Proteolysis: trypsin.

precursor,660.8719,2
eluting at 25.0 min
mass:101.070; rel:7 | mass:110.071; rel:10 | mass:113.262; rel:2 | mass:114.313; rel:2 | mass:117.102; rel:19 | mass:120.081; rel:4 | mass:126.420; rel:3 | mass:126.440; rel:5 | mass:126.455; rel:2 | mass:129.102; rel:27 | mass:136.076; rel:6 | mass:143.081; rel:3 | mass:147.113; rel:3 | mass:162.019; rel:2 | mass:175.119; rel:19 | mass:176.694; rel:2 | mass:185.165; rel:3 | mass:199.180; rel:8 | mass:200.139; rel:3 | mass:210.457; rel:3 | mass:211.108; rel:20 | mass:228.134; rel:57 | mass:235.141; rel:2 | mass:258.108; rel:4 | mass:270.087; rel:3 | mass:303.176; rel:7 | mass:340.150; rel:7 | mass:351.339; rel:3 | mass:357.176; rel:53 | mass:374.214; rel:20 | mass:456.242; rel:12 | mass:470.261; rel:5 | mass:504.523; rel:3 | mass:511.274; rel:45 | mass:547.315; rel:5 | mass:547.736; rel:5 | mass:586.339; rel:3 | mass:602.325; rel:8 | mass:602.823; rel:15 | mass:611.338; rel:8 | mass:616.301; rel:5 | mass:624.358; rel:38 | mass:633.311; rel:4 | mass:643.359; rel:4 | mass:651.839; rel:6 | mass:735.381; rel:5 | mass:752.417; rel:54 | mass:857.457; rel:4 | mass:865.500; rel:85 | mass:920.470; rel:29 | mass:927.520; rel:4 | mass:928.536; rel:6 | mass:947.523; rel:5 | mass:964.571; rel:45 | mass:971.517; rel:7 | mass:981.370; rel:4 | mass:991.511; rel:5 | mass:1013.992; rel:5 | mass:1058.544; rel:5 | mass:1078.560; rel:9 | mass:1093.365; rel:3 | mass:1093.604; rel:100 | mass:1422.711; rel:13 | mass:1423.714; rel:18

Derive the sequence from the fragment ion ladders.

Precursor m/z 660.8719 at 2+ works out to 1319.729 Da neutral mass.

y series | from C-terminus | start H2O + H+ (19.018):
y1 175.119: +156.101 = R
y2 303.176: +128.057 = Q
y3 374.214: +71.038 = A
y4 511.274: +137.060 = H
y5 624.358: +113.084 = L/I
y6 752.417: +128.059 = Q
y7 865.500: +113.083 = L/I
y8 964.571: +99.071 = V
y9 1093.604: +129.033 = E
What is left from the last y ion to MH+: 227.13 = a gap consistent with A + R, or L/I + N, or Q + V

b-ion series, N-terminus onward, starting at 1.007 (a proton):
b2 228.134: +227.127 = a gap consistent with A + R, or L/I + N, or Q + V
b3 357.176: +129.042 = E
b4 456.242: +99.066 = V
b ion 947.523: +491.281 = a stretch of undetermined residues
From the last b ion up to MH+ less water: 355.20 = a stretch of undetermined residues

These singly charged ions give only part of the sequence: <gap 227.127>EVLQLHAQR. Any L could be I.

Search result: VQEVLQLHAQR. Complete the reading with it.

227.127 = VQ (calculated 227.127)
Whole peptide: calculated 1319.731 Da, measured 1319.729.

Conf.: high
Interpreted peaks:
m/z 101.070: Imm-Q
m/z 110.071: Imm-H
m/z 175.119: y1
m/z 200.139: a2
m/z 211.108: b2-NH3
m/z 228.134: b2
m/z 258.108: internal QE
m/z 303.176: y2
m/z 340.150: b3-NH3
m/z 357.176: b3
m/z 374.214: y3
m/z 456.242: b4
m/z 470.261: internal QEVL
m/z 511.274: y4
m/z 547.315: y9++
m/z 602.325: y10-H2O++
m/z 602.823: y10-NH3++
m/z 611.338: y10++
m/z 624.358: y5
m/z 735.381: y6-NH3
m/z 752.417: y6
m/z 865.500: y7
m/z 947.523: b8
m/z 964.571: y8
m/z 1093.604: y9